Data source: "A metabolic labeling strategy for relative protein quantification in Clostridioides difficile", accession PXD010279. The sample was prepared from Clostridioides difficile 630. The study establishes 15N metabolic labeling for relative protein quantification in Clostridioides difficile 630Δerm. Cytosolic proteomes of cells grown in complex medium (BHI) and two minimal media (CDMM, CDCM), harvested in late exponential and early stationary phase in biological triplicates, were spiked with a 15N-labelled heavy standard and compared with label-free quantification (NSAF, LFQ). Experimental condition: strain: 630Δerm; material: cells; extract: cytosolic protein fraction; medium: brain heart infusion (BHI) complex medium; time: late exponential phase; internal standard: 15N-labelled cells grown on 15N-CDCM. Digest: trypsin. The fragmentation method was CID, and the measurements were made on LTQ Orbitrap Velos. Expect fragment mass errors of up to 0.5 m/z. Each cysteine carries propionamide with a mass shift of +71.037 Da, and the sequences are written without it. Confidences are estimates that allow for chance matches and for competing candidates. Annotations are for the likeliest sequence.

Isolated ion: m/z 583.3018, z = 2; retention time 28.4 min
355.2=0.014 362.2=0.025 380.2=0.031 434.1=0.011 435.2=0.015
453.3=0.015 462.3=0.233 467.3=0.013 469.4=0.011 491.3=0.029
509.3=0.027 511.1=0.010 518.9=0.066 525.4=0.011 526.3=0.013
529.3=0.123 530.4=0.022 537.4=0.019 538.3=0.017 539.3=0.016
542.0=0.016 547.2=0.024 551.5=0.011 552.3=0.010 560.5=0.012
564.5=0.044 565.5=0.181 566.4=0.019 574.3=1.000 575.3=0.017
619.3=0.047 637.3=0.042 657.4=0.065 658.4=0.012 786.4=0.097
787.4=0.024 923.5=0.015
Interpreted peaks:
- 529.3: y5
- 657.4: y6 +Q
- 786.4: y7 +E
- 462.3: y8(2+) +H
- 518.9: y9(2+) +I
- 380.2: b3 +EIH
- 509.3: b4 +E
- 637.3: b5 +Q
- 362.2: b3-H2O
- 491.3: b4-H2O
- 619.3: b5-H2O
- 574.3: precursor-H2O(2+)
- 530.4: y5 isotope
- 658.4: y6 isotope
- 787.4: y7 isotope
Rank 1: EIHEQPTGVR (confidence 99%)
PTMs: none
Calculated monoisotopic mass: 1164.5887 Da
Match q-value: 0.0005
From protein: Glutamine--fructose-6-phosphate aminotransferase [isomerizing] (glmS, Q18CK9)
Organism: Clostridioides difficile
Neutral mass: 1164.589 Da
Order taken from the database: P6-R10